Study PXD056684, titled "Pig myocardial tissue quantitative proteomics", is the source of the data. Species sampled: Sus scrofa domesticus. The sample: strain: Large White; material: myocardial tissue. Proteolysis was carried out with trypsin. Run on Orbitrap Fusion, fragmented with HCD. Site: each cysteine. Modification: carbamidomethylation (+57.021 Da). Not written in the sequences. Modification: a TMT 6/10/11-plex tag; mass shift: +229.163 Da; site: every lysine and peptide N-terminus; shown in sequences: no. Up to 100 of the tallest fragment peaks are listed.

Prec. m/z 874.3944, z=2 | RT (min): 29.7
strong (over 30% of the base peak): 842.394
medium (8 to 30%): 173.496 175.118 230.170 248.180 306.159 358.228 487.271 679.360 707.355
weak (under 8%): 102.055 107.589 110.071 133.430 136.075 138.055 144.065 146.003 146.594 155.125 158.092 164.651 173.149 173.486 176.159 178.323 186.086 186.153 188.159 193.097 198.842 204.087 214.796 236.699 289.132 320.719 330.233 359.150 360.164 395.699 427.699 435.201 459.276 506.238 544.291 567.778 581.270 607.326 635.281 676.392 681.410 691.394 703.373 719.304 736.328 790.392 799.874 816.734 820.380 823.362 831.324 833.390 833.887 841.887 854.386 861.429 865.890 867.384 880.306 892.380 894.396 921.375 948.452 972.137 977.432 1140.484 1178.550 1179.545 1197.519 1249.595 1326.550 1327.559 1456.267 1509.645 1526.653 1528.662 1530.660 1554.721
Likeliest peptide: QEGYM[Oxidation]ASTEAEMR - 99%
Modifications: oxidation on M5
Chemical formula: C68[13C]4H115N18[15N]O27S2
Theoretical neutral mass: 1746.7756 Da
Mass error: -0.8 ppm
Cleavages seen: 12 of 12
Neutral mass: 1746.774 Da
Residues whose order the peaks leave open: none
Matched peaks: 175.118 = y(1), 306.159 = y(2), 435.201 = y(3), 506.238 = y(4), 635.281 = y(5), 736.328 = y(6), 823.362 = y(7), 894.396 = y(8), 358.228 = b(1), 487.271 = b(2), 544.291 = b(3), 707.355 = b(4), 854.386 = b(5), 158.092 = y(1)-NH3, 289.132 = y(2)-NH3, 719.304 = y(6)-NH3, 977.432 = y(9)-CH4SO, 1197.519 = y(11)-CH4SO, 790.392 = b(5)-CH4SO, 861.429 = b(6)-CH4SO, 1178.550 = b(9)-CH4SO, 1249.595 = b(10)-CH4SO, 330.233 = a(1), 459.276 = a(2), 679.360 = a(4), 842.394 = precursor-CH4SO(2+), 102.055 = immonium E, 136.075 = immonium Y, 230.170 = whole tag, 1179.545 = b(9)-CH4SO isotope